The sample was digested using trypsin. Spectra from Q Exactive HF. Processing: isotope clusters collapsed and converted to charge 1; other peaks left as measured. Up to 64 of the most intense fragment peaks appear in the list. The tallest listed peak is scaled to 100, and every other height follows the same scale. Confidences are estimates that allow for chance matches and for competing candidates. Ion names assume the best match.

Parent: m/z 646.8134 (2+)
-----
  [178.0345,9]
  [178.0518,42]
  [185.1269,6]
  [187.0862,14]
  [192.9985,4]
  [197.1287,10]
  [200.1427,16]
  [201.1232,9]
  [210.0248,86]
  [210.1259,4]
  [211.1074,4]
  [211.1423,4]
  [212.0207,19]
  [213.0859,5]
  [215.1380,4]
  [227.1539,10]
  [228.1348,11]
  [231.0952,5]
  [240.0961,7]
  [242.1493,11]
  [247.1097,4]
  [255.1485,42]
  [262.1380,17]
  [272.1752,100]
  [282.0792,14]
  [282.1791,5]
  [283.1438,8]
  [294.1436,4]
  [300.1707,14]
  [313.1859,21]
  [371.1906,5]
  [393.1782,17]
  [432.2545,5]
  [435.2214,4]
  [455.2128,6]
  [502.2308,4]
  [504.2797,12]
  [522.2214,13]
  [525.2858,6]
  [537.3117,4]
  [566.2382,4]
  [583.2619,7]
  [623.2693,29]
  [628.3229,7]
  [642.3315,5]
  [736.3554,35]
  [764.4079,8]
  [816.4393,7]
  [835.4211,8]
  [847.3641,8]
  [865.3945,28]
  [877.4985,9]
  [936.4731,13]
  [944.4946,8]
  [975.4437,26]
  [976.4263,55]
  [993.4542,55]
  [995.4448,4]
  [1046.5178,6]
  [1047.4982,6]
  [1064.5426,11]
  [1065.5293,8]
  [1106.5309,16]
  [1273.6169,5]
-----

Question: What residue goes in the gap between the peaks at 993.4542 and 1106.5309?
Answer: The distance between the peaks is 113.0767, which fits the residue mass of leucine or isoleucine (L/I), 113.0841.

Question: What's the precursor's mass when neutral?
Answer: M = (m/z − 1.00728) × 2 = 1291.612 Da.

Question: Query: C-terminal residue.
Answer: Residue: lysine (K).

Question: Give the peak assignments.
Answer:
- 262.1380: y2 +DK
- 393.1782: y3 +M
- 522.2214: y4 +E
- 623.2693: y5 +T
- 736.3554: y6 +I
- 865.3945: y7 +E
- 993.4542: y8 +Q
- 1106.5309: y9 +I
- 300.1707: b2 +WI
- 975.4437: y8-H2O
- 976.4263: y8-NH3
- 272.1752: a2
- 197.1287: int. IT-H2O
- 213.0859: int. TE-H2O
- 215.1380: int. IT
- 231.0952: int. TE
- 242.1493: int. IQ
- 371.1906: int. IQE

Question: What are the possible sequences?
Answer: WIQEITEMDK
Posterior probability: 99%

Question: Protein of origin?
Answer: Testis-expressed protein 30 (Tex30, Q3TUU5), residues 215 to 224.

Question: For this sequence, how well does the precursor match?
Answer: Expected m/z 646.8132; deviation +0.3 ppm.

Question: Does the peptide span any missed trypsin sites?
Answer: No site was missed.

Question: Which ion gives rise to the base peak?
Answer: The identity of the m/z 272.1752 peak is a2: the first 2 residues (WI), charge 1+, minus CO.